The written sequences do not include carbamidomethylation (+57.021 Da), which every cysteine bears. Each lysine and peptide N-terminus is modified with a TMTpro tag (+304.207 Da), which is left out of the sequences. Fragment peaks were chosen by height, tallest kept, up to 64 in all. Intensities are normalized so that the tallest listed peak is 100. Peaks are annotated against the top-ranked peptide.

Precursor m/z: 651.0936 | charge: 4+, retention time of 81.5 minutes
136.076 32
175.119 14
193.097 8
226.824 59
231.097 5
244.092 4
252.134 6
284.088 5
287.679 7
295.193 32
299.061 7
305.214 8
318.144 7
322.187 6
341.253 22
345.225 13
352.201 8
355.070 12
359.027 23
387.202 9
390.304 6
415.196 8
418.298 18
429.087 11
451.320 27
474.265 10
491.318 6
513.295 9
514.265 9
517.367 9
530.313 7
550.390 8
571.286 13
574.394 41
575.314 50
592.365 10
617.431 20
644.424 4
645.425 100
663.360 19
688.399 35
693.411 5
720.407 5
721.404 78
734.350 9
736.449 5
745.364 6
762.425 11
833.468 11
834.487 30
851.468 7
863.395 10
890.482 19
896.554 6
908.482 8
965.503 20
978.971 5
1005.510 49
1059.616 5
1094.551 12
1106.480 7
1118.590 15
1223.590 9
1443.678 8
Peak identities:
- 175.12: y1 +R
- 345.23: y3 +AV
- 474.27: y4 +E
- 575.31: y5 +T
- 688.40: y6 +L
- 851.47: y7 +Y
- 908.48: y8 +G
- 965.50: y9 +G
- 1094.55: y10 +E
- 1223.59: y11 +E
- 1443.68: y13 +GY
- 978.97: y18^2+
- 418.30: b1 +L
- 517.37: b2 +V
- 574.39: b3 +G
- 645.43: b4 +A
- 896.55: b7 +PPG
- 1059.62: b8 +Y
- 390.30: a1
- 617.43: a4
- 231.10: int TE
- 244.09: int EGG
- 252.13: int PPG
- 318.14: int PGY
- 415.20: int PPGY
- 514.27: int PPGYV
- 571.29: int PPGYVG
- 136.08: Y immonium
- 305.21: intact tag
Assignment: LVGAPPGYVGYEEGGYLTEAVR (99%)
Modified residues: only the fixed ones | Formula: C113[13C]7H182N26[15N]2O36 | Calculated mass: 2600.3447 Da | Share of listed intensity explained: 47% | Backbone bonds with an ion: 17 of 21 | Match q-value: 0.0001 | Measured neutral mass: 2600.345 Da

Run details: Digestion was done with trypsin. Note that the instrument was Orbitrap Fusion Lumos.